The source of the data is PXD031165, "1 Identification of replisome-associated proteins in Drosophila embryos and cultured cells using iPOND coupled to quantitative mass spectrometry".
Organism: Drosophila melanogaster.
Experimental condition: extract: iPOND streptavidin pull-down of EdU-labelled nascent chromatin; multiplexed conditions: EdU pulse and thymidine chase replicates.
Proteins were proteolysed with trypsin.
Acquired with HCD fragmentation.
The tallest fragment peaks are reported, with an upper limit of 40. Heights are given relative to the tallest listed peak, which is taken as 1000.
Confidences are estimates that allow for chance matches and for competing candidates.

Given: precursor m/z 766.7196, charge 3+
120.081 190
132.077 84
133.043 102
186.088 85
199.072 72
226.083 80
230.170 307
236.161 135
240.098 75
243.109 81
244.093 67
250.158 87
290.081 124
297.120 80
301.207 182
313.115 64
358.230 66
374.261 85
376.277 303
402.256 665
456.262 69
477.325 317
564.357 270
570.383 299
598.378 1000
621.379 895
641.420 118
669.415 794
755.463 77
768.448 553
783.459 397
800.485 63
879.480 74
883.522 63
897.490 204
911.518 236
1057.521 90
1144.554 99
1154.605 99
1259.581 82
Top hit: [+229.1629]-ATPVANQQDSC[+57.0215]EFGSTK[+229.1629] (confidence 99%)
Modified residues: a TMT 6/10/11-plex tag on the N-terminus, carbamidomethylation on C11 and a TMT 6/10/11-plex tag on K17; Chemical formula: C91[13C]8H158N24[15N]2O34S; Calculated mass: 2297.1364 Da; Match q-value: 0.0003; Protein: Phosphate carrier protein, mitochondrial (Mpcp2, Q9XZE4)
Fragment annotation:
mz,ion
598.378,b4+
621.379,y4+
669.415,b5+
402.256,b2+
768.448,y5+
783.459,b6+
477.325,y2+
230.170,cleaved tag
376.277,y1+
570.383,a4+
564.357,y3+
911.518,b7+
897.490,y6+
120.081,imm(F)
301.207,b1+
290.081,int(C[+57.0215]E)
641.420,a5+
133.043,imm(C(cam))
1144.554,y8+
1154.605,b9+
1057.521,y7+
374.261,a2+
186.088,int(AN)
1259.581,y9+
243.109,int(NQ)
755.463,a6+
879.480,y6-H2O+
244.093,int(QD)
883.522,a7+